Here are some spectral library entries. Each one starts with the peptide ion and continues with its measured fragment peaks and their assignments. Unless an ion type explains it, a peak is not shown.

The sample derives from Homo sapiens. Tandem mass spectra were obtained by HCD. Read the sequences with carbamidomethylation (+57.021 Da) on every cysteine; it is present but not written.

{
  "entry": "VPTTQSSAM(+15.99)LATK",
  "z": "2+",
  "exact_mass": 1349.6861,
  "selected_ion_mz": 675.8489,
  "mz": [129.102, 130.086, 147.112, 159.075, 169.133, 171.112, 173.091, 181.096, 197.127, 199.106, 248.159, 298.175, 319.195, 428.210, 432.281, 527.274, 594.318, 617.803, 626.316, 643.848, 666.842, 737.387, 824.416, 952.473, 1053.530, 1090.565, 1154.562],
  "rel": [14, 6, 8, 6, 22, 5, 5, 4, 20, 20, 15, 16, 6, 5, 5, 7, 28, 5, 100, 24, 25, 9, 29, 19, 36, 8, 32],
  "ann": ["y1-H2O", "y1-NH3", "y1", "int(SA)", "a2", "int(PT-CO)", "int(AT)", "int(PT-H2O)", "b2", "int(PT)", "y2", "b3", "y3", "int(PTTQ)", "y4", "b5", "y12-CH4SO++", "y12-NH3++", "y12++", "precursor-CH4SO++", "precursor-H2O++", "y7", "y8", "y9", "y10", "y11-CH4SO", "y11"]
}
How sure: 99%

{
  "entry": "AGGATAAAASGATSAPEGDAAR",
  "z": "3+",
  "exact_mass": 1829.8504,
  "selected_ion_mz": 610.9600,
  "mz": [129.066, 175.118, 186.087, 199.107, 227.102, 229.129, 257.124, 301.148, 317.192, 340.161, 358.171, 384.686, 393.689, 411.197, 429.208, 482.238, 489.240, 500.244, 514.243, 553.272, 571.283, 618.282, 624.305, 642.318, 697.320, 698.315, 711.336, 715.335, 729.346, 768.355, 786.372, 839.393, 857.403, 873.401, 940.444, 974.449, 1027.483],
  "rel": [2, 4, 6, 2, 3, 6, 4, 2, 9, 8, 45, 5, 5, 8, 9, 6, 16, 6, 2, 5, 7, 10, 3, 5, 3, 2, 3, 100, 3, 5, 17, 3, 5, 12, 3, 6, 3],
  "ann": ["b2", "y1", "b3", "int(PE-CO)", "int(PE)", "y2-NH3", "b4", "int(GATA)", "y3", "b5-H2O", "b5", "y8-H2O++", "y8++", "b6-H2O", "b6", "b7-H2O", "y5", "b7", "y11-H2O++", "b8-H2O", "b8", "y6", "b9-H2O", "b9", "y7-H2O", "y7-NH3", "b10-H2O", "y7", "b10", "b11-H2O", "b11", "b12-H2O", "b12", "y9", "b13-H2O", "y10", "b14-H2O"]
}
How sure: 99%